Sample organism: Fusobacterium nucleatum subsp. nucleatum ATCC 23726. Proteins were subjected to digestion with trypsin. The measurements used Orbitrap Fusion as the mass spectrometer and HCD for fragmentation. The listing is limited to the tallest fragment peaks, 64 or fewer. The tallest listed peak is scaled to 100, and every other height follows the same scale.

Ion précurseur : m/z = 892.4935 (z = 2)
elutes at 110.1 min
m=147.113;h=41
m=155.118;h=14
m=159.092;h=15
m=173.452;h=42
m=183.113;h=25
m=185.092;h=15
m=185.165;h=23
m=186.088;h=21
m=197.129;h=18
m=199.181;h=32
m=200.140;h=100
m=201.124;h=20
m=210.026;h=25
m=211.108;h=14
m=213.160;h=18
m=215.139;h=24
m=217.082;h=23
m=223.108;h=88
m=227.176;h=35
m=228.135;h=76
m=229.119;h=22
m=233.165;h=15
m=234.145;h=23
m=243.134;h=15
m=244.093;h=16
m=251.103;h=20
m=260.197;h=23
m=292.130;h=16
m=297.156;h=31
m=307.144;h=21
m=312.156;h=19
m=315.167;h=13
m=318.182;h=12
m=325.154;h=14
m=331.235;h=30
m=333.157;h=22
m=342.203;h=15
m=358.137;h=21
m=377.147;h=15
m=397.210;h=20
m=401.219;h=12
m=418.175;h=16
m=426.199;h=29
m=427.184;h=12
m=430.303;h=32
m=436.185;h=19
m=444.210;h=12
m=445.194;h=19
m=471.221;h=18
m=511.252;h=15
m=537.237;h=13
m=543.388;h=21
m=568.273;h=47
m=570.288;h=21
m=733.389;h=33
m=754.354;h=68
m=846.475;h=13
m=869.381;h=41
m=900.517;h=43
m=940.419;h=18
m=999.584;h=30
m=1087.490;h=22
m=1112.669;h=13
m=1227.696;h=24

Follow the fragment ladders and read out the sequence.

Precursor m/z 892.4935, charge 2+, neutral mass 1782.972 Da.

From a start of water plus a proton (19.018), the y ions read from the C-terminal end:
y1 147.113: +128.095 = K
y2 260.197: +113.084 = L/I
y3 331.235: +71.038 = A
y4 430.303: +99.068 = V
y5 543.388: +113.085 = L/I
y? 900.517: +357.129 = unidentified residues
y? 999.584: +99.067 = V
y? 1112.669: +113.085 = L/I
y? 1227.696: +115.027 = D
How far from the last y ion to MH+? 556.28 = unidentified residues

The b series goes from the N-terminus, and its starting value is a proton (1.007):
b2 228.135: +227.128 = possibly A + R, or L/I + N, or Q + V (order not shown)
b3 315.167: +87.032 = S
b4 444.210: +129.043 = E

Across the two ladders, b 444.210 to the complement of y 1227.696: 113.08 = L/I

These steps get as far as <gap 227.128>SELDLV<gap 357.129>LVALK, leaving the gaps open. Any L could be I.

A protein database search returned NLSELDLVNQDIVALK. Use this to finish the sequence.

227.128 = NL (calculated 227.127)
357.129 = NQD (calculated 357.128)
The peptide's calculated mass is 1782.973 Da.

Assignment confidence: 99%
Peak assignments:
- 147.113: y1
- 200.140: a2
- 211.108: b2-NH3
- 228.135: b2
- 260.197: y2
- 297.156: b3-H2O
- 315.167: b3
- 331.235: y3
- 342.203: internal LDL
- 358.137: internal NQD
- 426.199: b4-H2O
- 427.184: b4-NH3
- 430.303: y4
- 444.210: b4
- 445.194: internal SELD
- 471.221: internal NQDI
- 543.388: y5
- 900.517: y8
- 999.584: y9
- 1112.669: y10
- 1227.696: y11